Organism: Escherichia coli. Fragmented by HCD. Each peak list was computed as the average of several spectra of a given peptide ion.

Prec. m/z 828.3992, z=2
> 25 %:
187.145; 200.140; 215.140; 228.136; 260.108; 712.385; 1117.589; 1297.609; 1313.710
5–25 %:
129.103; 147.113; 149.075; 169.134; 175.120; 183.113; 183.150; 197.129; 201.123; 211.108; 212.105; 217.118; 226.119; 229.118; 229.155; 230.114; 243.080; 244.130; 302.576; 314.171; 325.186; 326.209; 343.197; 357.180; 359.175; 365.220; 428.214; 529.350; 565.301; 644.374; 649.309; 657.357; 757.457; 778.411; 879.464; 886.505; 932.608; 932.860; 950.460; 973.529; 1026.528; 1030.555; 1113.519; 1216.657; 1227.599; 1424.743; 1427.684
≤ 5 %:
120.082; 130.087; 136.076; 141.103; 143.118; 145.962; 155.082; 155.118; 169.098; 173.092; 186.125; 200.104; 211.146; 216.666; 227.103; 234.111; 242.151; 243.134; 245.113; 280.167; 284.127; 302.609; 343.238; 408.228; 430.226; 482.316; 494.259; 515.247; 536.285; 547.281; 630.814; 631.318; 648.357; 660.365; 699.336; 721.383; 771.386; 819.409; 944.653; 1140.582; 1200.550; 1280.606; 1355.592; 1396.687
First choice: NLEASN[Deamidated]FTGGVAEFAK (90%) or N[Deamidated]LEASNFTGGVAEFAK (10%)
Localization is not certain.
Modifications: deamidation on N6
Intensity explained: 21%
Fragment annotation, taking the likeliest candidate: 120.082 imm F; 129.103 y(1)-H2O+; 130.087 y(1)-NH3+; 147.113 y(1)+; 200.140 a(2)+; 201.123 y(2)-NH3+; 211.108 b(2)-NH3+; 228.136 b(2)+; 357.180 b(3)+; 365.220 y(3)+; 428.214 b(4)+; 494.259 y(4)+; 515.247 b(5)+; 547.281 y(5)-H2O+; 565.301 y(5)+; 721.383 y(7)+; 771.386 y(15)++; 778.411 y(8)+; 819.409 precursor-H2O++; 879.464 y(9)+; 1026.528 y(10)+